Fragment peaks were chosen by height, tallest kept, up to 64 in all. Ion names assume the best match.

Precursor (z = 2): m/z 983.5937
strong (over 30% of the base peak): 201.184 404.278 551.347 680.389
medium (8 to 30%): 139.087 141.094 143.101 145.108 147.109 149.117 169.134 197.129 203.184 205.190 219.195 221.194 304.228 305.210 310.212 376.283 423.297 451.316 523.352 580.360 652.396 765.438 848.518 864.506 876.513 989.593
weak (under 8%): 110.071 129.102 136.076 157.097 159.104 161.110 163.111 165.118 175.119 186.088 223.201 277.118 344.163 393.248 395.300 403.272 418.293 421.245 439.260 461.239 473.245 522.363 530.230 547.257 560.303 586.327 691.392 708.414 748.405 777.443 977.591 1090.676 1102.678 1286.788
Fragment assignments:
m/z 451.316: y1
m/z 580.360: y2
m/z 708.414: y3
m/z 765.438: y4
m/z 864.506: y5
m/z 977.591: y6
m/z 1090.676: y7
m/z 1286.788: y9
m/z 404.278: b1
m/z 551.347: b2
m/z 680.389: b3
m/z 777.443: b4
m/z 876.513: b5
m/z 989.593: b6
m/z 1102.678: b7
m/z 691.392: y3-NH3
m/z 748.405: y4-NH3
m/z 376.283: a1
m/z 523.352: a2
m/z 652.396: a3
m/z 848.518: a5
m/z 129.102: int(VG-CO)
m/z 157.097: int(VG)
m/z 169.134: int(PV-CO)
m/z 186.088: int(GQ)
m/z 197.129: int(PV)
m/z 277.118: int(FE)
m/z 310.212: int(PVL)
m/z 423.297: int(PVLI)
m/z 522.363: int(PVLIV)
m/z 305.210: cleaved tag
Possible peptides:
#1 [iTRAQ8plex]-VFEPVLIVGQEK[iTRAQ8plex] | 0.99
Mass error: -1.6 ppm | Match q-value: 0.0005 | Precursor neutral mass: 1965.173 Da | Order not shown by the fragments: none

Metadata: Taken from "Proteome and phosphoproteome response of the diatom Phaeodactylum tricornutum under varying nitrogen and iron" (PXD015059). The biological material was derived from Phaeodactylum tricornutum. The sample: material: cells. Enzyme: trypsin. The peptides were measured on LTQ Orbitrap Velos.